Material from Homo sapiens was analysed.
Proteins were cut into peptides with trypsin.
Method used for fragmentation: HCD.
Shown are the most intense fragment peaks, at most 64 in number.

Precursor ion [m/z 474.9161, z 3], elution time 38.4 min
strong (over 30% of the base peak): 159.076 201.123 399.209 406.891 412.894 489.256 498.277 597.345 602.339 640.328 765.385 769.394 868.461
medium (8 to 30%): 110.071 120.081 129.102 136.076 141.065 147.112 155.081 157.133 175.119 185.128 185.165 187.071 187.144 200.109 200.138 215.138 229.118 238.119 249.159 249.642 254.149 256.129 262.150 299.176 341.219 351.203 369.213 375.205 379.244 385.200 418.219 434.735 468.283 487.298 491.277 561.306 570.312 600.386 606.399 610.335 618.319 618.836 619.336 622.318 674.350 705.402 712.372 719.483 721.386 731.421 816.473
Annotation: 175.12 y(1); 262.15 y(2); 399.21 y(3); 200.11 y(3)++; 498.28 y(4); 249.64 y(4)++; 597.35 y(5); 299.18 y(5)++; 712.37 y(6); 769.39 y(7); 385.20 y(7)++; 868.46 y(8); 434.74 y(8)++; 491.28 y(9)++; 570.31 y(11)++; 618.84 y(12)++; 412.89 y(12)+++; 187.07 b(2); 561.31 y(11)-H2O++; 159.08 a(2); 256.13 a(3); 155.08 internal PG; 187.14 internal TL-CO; 215.14 internal TL; 369.21 internal PGTL; 468.28 internal PGTLV; 110.07 imm. H; 619.34 y(12)++ 13C
Interpretation: DAPGTLVGN(+0.98)VVHSR
Assignment confidence: 99%
Calculated monoisotopic mass: 1421.7263 Da
Precursor error: +0.1 ppm
Taxon: Homo sapiens
Neutral mass: 1421.726 Da
Order not fixed by the main ion series: D1-A2, G4-T5